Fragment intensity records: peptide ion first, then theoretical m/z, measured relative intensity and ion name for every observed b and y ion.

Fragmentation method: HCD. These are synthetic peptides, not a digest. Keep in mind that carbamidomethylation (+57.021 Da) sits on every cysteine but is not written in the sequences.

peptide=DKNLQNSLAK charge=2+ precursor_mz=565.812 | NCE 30
984.511 [6] "b9"
913.474 [6] "b8"
887.495 [100] "y8"
800.390 [5] "b7"
773.452 [52] "y7"
713.358 [3] "b6"
660.367 [36] "y6"
599.315 [3] "b5"
532.309 [22] "y5"
508.298 [32] "y9++"
471.256 [8] "b4"
418.266 [10] "y4"
400.698 [3] "b7++"
358.172 [17] "b3"
331.234 [5] "y3"
244.129 [33] "b2"
218.150 [26] "y2"
147.113 [24] "y1"

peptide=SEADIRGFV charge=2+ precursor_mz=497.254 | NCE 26
906.468 [2] "y8"
876.421 [7] "b8"
777.425 [100] "y7"
729.353 [2] "b7"
706.388 [29] "y6"
672.331 [2] "b6"
591.361 [28] "y5"
478.277 [7] "y4"
438.714 [2] "b8++"
403.146 [4] "b4"
288.119 [6] "b3"
265.155 [1] "y2"
217.082 [62] "b2"
118.086 [6] "y1"

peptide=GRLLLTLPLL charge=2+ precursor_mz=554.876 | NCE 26
977.651 [15] "b9"
864.567 [1] "b8"
767.514 [100] "b7"
654.430 [11] "b6"
553.382 [4] "b5"
489.329 [1] "b9++"
455.323 [4] "y4"
440.298 [1] "b4"
432.787 [22] "b8++"
384.261 [5] "b7++"
342.239 [55] "y3"
245.186 [4] "y2"
132.102 [4] "y1"

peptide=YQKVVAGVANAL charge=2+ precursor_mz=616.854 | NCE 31
1030.568 [33] "b10"
941.578 [23] "y10"
916.525 [92] "b9"
845.488 [90] "b8"
746.420 [69] "b7"
689.398 [58] "b6"
618.361 [77] "b5"
615.346 [18] "y7"
551.306 [88] "b11++"
519.293 [68] "b4"
515.788 [62] "b10++"
458.766 [49] "b9++"
423.248 [35] "b8++"
420.224 [31] "b3"
388.219 [24] "y4"
373.713 [10] "b7++"
317.182 [38] "y3"
292.129 [100] "b2"
203.139 [86] "y2"
132.102 [31] "y1"

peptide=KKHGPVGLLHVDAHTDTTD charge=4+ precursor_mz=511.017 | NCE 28
974.406 [4] "y9"
903.984 [2] "b17++"
875.338 [6] "y8"
747.365 [4] "y14++"
745.423 [8] "b14++"
697.831 [8] "y13++"
676.893 [4] "b13++"
641.375 [4] "b12++"
638.322 [2] "y18+++"
636.674 [19] "b18+++"
602.992 [75] "b17+++"
595.624 [6] "y17+++"
583.861 [4] "b11++"
569.309 [85] "b16+++"
556.236 [2] "y10++"
549.937 [2] "y16+++"
534.327 [35] "b10++"
530.967 [10] "b15+++"
497.284 [8] "b14+++"
465.798 [31] "b9++"
427.919 [8] "b12+++"
409.256 [6] "b8++"
394.256 [8] "b3"
389.577 [4] "b11+++"
356.554 [21] "b10+++"
336.140 [6] "y3"
324.203 [10] "b6++"
274.669 [2] "b5++"
257.197 [15] "b2"
235.092 [46] "y2"
134.045 [100] "y1"
129.102 [19] "b2++"

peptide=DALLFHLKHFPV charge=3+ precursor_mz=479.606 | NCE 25
810.451 [1] "b7"
740.445 [2] "y6"
661.393 [5] "y11++"
627.361 [1] "y5"
625.874 [100] "y10++"
611.840 [4] "b10++"
569.332 [64] "y9++"
512.790 [24] "y8++"
499.266 [1] "y4"
439.256 [6] "y7++"
413.239 [2] "b4"
362.207 [3] "y3"
300.155 [10] "b3"
215.139 [21] "y2"
187.071 [26] "b2"
118.086 [1] "y1"

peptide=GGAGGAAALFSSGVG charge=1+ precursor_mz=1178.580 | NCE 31
1103.548 [9] "b14"
1004.480 [10] "b13"
860.426 [8] "b11"
773.394 [28] "b10"
626.326 [75] "b9"
553.262 [7] "y6"
513.242 [100] "b8"
442.204 [66] "b7"
371.167 [27] "b6"
319.161 [6] "y4"
186.087 [7] "b3"

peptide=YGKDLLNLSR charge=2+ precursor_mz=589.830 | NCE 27
1015.589 [11] "y9"
958.568 [11] "y8"
830.473 [100] "y7"
715.446 [42] "y6"
690.382 [16] "b6"
602.362 [47] "y5"
577.298 [21] "b5"
508.298 [68] "y9++"
489.278 [42] "y4"
479.788 [84] "y8++"
464.214 [32] "b4"
375.235 [11] "y3"
262.151 [11] "y2"
221.092 [5] "b2"
175.119 [11] "y1"

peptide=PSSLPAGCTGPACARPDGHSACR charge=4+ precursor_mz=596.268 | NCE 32
999.428 [10] "y19++"
950.902 [19] "y18++"
928.419 [3] "b10"
915.383 [39] "y17++"
899.379 [7] "y8"
886.872 [8] "y16++"
806.857 [70] "y15++"
770.350 [8] "b8"
756.333 [94] "y14++"
742.343 [3] "b15++"
727.822 [100] "y13++"
704.316 [4] "y20+++"
687.299 [22] "y6"
679.296 [22] "y12++"
666.621 [59] "y19+++"
643.777 [20] "y11++"
630.618 [11] "b19+++"
630.278 [12] "y5"
610.320 [11] "b7"
563.762 [7] "y10++"
553.298 [12] "b6"
538.240 [2] "y15+++"
528.244 [2] "y9++"
504.558 [16] "y14+++"
493.219 [12] "y4"
485.551 [25] "y13+++"
482.261 [3] "b5"
406.187 [3] "y3"
385.208 [31] "b4"
344.153 [7] "y6++"
335.150 [2] "y2"
272.124 [22] "b3"
185.092 [9] "b2"
175.119 [4] "y1"

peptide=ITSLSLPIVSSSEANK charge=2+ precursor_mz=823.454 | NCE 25
1431.769 [6] "y14"
1344.737 [2] "y13"
1231.653 [17] "y12"
1144.621 [12] "y11"
1031.537 [100] "y10"
934.484 [2] "y9"
821.400 [5] "y8"
722.332 [8] "y7"
716.388 [2] "y14++"
635.299 [3] "y6"
615.371 [9] "b6"
572.814 [2] "y11++"
548.267 [1] "y5"
516.272 [3] "y10++"
502.287 [8] "b5"
415.255 [3] "b4"
302.171 [3] "b3"
215.139 [5] "b2"

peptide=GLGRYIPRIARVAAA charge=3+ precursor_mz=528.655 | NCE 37
671.420 [81] "y7"
660.383 [90] "b6"
600.864 [95] "y11++"
558.336 [62] "y6"
549.333 [14] "b10++"
547.299 [57] "b5"
487.299 [10] "y5"
462.791 [38] "y9++"
457.272 [52] "b8++"
384.235 [38] "b4"
330.695 [10] "b6++"
228.134 [29] "b3"
171.113 [100] "b2"
161.092 [86] "y2"

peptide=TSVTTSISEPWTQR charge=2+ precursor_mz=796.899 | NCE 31
1404.712 [3] "y12"
1305.643 [37] "y11"
1204.596 [42] "y10"
1103.548 [54] "y9"
1016.516 [38] "y8"
903.432 [100] "y7"
816.400 [23] "y6"
687.357 [89] "y5"
590.305 [3] "y4"
577.283 [2] "b6"
490.251 [1] "b5"
404.225 [6] "y3"
389.203 [12] "b4"
303.178 [9] "y2"
288.155 [11] "b3"
189.087 [15] "b2"
175.119 [13] "y1"

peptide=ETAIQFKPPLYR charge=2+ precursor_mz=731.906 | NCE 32
1232.715 [4] "y10"
1161.678 [7] "y9"
1048.594 [43] "y8"
920.535 [46] "y7"
773.467 [30] "y6"
690.346 [3] "b6"
667.385 [4] "y11++"
645.372 [100] "y5"
616.861 [8] "y10++"
581.343 [9] "y9++"
548.319 [7] "y4"
543.277 [4] "b5"
524.801 [6] "y8++"
415.219 [10] "b4"
338.182 [2] "y2"
302.135 [29] "b3"
231.098 [4] "b2"
175.119 [7] "y1"